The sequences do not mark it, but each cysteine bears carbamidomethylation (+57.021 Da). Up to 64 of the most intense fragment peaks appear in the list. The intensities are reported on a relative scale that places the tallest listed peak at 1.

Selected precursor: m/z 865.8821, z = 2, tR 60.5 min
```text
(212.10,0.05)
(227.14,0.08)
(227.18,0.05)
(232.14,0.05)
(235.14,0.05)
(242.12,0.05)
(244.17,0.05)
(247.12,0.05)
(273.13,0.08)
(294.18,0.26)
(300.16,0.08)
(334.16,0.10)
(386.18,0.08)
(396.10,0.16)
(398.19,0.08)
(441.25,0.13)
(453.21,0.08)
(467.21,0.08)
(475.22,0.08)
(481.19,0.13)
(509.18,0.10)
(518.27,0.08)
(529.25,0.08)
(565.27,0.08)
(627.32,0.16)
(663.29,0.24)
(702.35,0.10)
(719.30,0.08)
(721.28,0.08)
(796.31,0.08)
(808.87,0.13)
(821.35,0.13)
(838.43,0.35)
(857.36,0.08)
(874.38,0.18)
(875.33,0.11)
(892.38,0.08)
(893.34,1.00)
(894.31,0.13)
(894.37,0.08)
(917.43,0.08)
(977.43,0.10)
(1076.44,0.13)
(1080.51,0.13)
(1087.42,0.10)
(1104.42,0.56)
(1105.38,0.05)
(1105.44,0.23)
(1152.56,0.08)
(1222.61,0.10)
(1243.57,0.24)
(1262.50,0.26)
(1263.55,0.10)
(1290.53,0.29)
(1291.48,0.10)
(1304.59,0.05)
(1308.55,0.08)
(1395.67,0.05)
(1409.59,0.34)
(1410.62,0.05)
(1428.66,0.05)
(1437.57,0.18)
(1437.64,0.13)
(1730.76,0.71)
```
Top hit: DDGNYRGDPNWFFK
Confidence: 90%
Chemical formula: C79H103N21O24
Monoisotopic mass: 1729.7485 Da
Error: +0.7 ppm
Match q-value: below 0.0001
From protein: Transgelin (GSONMT00078604001, A0A060VVF4)
Residues: 139-152
Organism: Oncorhynchus mykiss
Precursor neutral mass: 1729.750 Da
Order not shown by the fragments: D1-D8, P9-N10, F13-K14
Explained peaks: 294.18 y2, 398.19 internal-PNW, 441.25 y3, 627.32 y4, 719.30 b12++, 838.43 y6, 857.36 prec-NH3++, 875.33 b8-H2O, 893.34 b8, 1076.44 a10, 1087.42 b10-NH3, 1104.42 b10, 1290.53 b11, 1409.59 a12, 1437.57 b12, 1730.76 prec

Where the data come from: Sample origin: Oncorhynchus mykiss. Recorded for this sample: material: posterior intestinal mucosa; treatment: Yersinia ruckeri biotype 2 (A7959-11) bath exposure; time: 3 days post exposure; extract: FASP tryptic digest. The digestion used trypsin. The instrument was TripleTOF 5600.